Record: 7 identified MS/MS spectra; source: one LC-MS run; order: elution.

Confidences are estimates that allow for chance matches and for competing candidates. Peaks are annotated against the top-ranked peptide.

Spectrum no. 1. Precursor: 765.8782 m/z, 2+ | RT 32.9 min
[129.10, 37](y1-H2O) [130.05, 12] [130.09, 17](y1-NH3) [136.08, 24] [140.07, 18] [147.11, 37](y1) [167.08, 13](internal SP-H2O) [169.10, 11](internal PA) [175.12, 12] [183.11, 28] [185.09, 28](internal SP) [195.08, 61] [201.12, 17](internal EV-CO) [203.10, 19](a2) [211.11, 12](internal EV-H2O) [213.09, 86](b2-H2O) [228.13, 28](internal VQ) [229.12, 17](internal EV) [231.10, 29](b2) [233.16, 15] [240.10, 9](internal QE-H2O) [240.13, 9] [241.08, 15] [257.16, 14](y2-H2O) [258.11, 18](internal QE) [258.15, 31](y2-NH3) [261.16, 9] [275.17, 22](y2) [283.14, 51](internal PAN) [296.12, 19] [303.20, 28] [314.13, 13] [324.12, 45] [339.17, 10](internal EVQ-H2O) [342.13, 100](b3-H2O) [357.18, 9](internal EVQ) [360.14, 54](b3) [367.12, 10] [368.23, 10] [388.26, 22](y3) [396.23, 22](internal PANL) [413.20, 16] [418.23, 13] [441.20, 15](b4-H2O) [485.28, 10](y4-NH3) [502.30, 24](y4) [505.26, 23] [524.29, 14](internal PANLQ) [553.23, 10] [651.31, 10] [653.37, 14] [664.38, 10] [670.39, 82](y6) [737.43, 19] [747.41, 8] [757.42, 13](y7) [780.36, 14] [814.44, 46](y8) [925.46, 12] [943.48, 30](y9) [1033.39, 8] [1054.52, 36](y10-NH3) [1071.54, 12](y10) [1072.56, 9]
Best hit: ETEVQEGSPANLQK with an M+1 precursor
Probability: 0.99
Runners-up: none close
Modified residues: none | Cleavages seen: 11 of 13 | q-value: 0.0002 | Protein match: ABC transporter, ATP-binding/permease protein (TDE_0818, Q73PI1) | Residues whose order the peaks leave open: E1-T2, P9-A10

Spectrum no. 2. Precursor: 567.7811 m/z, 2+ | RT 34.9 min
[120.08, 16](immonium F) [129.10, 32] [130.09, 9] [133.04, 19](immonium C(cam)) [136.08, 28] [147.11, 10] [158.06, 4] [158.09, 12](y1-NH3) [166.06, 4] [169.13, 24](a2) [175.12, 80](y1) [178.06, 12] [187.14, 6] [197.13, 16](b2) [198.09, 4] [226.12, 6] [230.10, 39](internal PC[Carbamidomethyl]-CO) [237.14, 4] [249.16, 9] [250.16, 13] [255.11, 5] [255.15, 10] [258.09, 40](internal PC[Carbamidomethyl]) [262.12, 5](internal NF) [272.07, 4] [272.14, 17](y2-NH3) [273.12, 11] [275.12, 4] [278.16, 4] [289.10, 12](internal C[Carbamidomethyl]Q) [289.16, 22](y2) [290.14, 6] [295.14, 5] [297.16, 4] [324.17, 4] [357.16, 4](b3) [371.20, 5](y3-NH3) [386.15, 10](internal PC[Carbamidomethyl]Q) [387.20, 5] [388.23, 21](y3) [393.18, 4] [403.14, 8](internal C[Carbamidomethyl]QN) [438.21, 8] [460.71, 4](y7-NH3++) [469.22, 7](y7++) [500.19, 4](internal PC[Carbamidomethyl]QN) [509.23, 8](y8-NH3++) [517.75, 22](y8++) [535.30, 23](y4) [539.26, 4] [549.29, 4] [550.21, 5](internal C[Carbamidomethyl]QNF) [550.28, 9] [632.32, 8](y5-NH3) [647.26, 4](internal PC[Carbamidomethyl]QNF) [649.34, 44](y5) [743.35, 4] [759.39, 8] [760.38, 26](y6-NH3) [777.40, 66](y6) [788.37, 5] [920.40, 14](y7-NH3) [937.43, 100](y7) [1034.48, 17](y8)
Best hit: VPC[Carbamidomethyl]QNFVNR with an M+1 precursor
Probability: 0.99
Runners-up: none close
Modified residues: carbamidomethylation on C3 | Cleavages seen: 8 of 8 | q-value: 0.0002 | Protein match: M18 family aminopeptidase (TDE_0829, Q73PH0) | Residues whose order the peaks leave open: none

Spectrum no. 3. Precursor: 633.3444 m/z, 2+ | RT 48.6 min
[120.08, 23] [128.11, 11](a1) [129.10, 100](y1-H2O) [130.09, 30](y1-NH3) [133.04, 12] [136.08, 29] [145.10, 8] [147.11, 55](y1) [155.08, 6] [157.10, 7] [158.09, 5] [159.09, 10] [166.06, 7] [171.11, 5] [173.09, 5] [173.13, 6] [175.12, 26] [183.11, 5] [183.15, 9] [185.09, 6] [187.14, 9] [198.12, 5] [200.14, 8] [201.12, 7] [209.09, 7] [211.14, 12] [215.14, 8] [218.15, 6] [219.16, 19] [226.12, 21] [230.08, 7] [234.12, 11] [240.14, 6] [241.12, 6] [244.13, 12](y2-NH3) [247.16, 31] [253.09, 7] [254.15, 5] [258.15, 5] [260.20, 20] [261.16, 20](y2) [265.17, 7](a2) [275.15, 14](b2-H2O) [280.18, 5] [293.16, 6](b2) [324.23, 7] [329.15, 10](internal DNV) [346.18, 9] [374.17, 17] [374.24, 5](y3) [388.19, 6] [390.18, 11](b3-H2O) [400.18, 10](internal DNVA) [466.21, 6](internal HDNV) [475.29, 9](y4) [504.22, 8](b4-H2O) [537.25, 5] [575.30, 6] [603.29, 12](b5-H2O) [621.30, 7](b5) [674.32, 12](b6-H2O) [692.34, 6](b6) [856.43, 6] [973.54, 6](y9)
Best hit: [Acetyl]-LHDNVAVTLNK
Probability: 0.85
Runners-up: another sequence or form 0.15
Modified residues: acetylation on the N-terminus | Precursor error: -2.6 ppm | Cleavages seen: 7 of 10 | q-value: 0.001 | Protein match: Inosine-5'-monophosphate dehydrogenase (guaB, Q73JB0) | Residues whose order the peaks leave open: L1-H2, D3-V5

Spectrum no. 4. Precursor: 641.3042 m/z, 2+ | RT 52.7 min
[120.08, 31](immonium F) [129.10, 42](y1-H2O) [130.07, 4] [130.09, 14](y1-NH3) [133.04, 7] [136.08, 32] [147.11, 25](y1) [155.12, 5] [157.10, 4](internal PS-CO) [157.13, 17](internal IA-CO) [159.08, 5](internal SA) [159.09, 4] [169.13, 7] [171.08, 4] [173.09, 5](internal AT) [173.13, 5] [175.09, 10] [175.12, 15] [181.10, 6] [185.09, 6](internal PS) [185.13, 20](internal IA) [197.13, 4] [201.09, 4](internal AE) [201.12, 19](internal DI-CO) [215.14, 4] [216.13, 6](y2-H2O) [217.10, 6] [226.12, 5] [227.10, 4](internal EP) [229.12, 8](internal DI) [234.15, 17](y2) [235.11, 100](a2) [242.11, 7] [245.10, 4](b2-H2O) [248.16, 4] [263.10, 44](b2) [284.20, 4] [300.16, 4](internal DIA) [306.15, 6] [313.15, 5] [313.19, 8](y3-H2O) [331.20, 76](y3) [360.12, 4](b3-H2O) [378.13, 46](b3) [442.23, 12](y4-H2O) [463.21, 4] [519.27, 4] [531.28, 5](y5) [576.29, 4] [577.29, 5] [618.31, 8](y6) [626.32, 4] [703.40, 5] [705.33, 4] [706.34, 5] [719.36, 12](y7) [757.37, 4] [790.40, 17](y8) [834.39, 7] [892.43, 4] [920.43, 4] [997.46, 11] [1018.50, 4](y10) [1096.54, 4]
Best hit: DFDIATSAEPSK with an M+1 precursor
Probability: 0.99
Runners-up: none close
Modified residues: none | Cleavages seen: 9 of 11 | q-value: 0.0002 | Protein match: PolyA polymerase family protein (TDE_1726, Q73LY6) | Residues whose order the peaks leave open: D1-F2, A8-E9

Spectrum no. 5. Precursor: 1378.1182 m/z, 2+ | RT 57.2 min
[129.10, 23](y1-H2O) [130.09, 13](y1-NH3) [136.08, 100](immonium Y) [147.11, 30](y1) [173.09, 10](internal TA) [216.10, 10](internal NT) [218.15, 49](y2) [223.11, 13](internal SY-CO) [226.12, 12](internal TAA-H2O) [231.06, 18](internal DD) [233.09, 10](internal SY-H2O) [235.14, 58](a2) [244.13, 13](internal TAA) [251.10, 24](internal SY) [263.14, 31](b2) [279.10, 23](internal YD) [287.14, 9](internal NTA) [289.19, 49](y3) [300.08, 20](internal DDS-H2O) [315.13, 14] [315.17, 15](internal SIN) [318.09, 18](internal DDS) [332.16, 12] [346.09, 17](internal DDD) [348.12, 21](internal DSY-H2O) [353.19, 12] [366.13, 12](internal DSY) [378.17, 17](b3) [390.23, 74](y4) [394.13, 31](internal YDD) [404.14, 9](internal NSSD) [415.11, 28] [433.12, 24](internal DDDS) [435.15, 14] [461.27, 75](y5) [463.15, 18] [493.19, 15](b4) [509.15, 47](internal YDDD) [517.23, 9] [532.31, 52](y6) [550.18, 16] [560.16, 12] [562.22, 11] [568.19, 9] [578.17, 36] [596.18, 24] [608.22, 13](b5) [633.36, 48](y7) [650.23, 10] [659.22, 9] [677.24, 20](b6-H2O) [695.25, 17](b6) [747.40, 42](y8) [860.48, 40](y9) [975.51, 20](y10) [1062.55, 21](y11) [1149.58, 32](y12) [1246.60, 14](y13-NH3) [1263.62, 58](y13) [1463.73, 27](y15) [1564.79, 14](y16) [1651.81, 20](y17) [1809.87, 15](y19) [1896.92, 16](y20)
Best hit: VYDDDSYSGTSTSINSSDLNTAATAAK with an M+1 precursor
Probability: 0.99
Runners-up: none close
Modified residues: none | Cleavages seen: 23 of 26 | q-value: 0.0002 | Protein match: Surface antigen BspA, putative (TDE_2258, Q73KG0) | Residues whose order the peaks leave open: V1-Y2, G9-T10, S13-I14

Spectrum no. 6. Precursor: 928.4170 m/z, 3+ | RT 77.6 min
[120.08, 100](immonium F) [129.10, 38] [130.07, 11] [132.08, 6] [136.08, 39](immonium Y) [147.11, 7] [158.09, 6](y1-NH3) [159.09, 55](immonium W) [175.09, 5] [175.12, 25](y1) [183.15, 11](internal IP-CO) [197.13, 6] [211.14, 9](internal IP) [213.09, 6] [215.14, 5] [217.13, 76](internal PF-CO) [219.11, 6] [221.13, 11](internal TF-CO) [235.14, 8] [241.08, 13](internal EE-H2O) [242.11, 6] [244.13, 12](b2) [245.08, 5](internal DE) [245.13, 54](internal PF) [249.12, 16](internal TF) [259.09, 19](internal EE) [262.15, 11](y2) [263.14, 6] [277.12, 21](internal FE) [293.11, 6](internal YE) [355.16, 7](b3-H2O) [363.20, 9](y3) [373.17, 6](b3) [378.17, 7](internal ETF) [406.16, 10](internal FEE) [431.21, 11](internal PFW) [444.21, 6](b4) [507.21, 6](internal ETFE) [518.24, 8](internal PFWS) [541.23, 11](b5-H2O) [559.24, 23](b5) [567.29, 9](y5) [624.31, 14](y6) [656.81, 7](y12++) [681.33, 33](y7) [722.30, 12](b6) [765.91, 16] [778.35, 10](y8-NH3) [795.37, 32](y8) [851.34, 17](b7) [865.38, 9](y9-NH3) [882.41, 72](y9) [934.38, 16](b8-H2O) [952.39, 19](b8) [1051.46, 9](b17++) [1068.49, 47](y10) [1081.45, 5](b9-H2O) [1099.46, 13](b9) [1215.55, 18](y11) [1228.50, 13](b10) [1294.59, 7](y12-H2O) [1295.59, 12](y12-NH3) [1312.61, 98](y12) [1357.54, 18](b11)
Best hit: KDEADYETFEEIPFWSNGGGFTSR with an M+1 precursor
Probability: 0.99
Runners-up: none close
Modified residues: none | Cleavages seen: 21 of 23 | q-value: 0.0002 | Protein match: Peptidase S9 prolyl oligopeptidase catalytic domain-containing protein (TDE_0100, Q73RI8) | Residues whose order the peaks leave open: K1-D2, G20-F21

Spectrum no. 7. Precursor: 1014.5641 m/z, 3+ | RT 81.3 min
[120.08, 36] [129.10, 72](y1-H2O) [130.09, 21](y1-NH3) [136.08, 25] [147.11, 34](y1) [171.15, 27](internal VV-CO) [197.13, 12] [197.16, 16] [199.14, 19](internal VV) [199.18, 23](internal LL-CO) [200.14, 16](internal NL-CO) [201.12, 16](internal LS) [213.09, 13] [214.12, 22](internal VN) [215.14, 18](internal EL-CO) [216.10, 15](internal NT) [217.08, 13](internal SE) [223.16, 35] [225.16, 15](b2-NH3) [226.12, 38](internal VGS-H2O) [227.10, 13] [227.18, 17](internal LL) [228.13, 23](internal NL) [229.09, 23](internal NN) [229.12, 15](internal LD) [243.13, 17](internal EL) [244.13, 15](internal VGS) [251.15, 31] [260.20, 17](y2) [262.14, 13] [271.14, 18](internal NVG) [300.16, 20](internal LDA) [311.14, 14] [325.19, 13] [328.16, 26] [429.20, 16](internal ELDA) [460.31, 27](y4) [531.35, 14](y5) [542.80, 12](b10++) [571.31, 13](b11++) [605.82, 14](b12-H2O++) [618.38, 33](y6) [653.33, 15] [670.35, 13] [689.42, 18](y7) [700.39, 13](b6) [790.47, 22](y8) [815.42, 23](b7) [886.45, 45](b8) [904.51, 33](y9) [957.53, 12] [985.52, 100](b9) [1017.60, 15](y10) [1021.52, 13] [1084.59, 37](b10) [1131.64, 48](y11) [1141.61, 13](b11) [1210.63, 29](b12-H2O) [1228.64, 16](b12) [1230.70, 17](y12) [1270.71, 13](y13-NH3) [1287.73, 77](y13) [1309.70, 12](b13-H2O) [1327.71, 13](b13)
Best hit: KLSEELDAVVGSVVNNVGVNLNTASASLLK with an M+1 precursor
Probability: 0.85
Runners-up: another sequence or form 0.15
Modified residues: none | Cleavages seen: 20 of 29 | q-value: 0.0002 | Protein match: Tex protein, putative (TDE_1012, Q73NY8) | Residues whose order the peaks leave open: K1-L6, V14-V17, S27-L28

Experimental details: Species: Treponema denticola ATCC 35405. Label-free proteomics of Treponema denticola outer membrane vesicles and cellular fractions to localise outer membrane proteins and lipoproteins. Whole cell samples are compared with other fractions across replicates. Experimental condition: strain: ATCC 35405. Cleaved with trypsin. Spectra were recorded on Q Exactive using HCD fragmentation.